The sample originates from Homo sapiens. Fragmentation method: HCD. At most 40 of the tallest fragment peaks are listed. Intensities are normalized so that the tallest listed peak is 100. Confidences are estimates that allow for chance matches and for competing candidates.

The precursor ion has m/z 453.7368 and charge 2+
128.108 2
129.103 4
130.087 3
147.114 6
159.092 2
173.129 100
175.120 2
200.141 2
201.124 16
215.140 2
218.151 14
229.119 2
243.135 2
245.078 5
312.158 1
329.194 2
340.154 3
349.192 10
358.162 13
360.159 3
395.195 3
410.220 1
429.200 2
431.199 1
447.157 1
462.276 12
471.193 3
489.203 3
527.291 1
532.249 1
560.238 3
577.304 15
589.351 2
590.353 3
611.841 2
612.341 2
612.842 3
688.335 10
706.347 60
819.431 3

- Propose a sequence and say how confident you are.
  SLEDLMAK, 0.99

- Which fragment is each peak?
  173.129 = a2; 706.347 = y6; 201.124 = b2; 577.304 = y5; 218.151 = y2; 358.162 = internal-LED; 462.276 = y4; 688.335 = y6-H2O; 349.192 = y3; 147.114 = y1; 245.078 = internal-ED; 129.103 = y1-H2O; 489.203 = internal-EDLM; 340.154 = internal-LED-H2O; 360.159 = internal-DLM; 130.087 = y1-NH3; 819.431 = y7; 200.141 = y2-H2O; 215.140 = internal-LE-CO; 229.119 = internal-DL; 243.135 = internal-LE; 431.199 = internal-DLMA; 410.220 = y7++; 312.158 = b3-H2O

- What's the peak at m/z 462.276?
  The peak at m/z 462.276 belongs to y4, i.e. the last 4 residues (LMAK), charge 1+.

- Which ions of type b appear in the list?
  b2.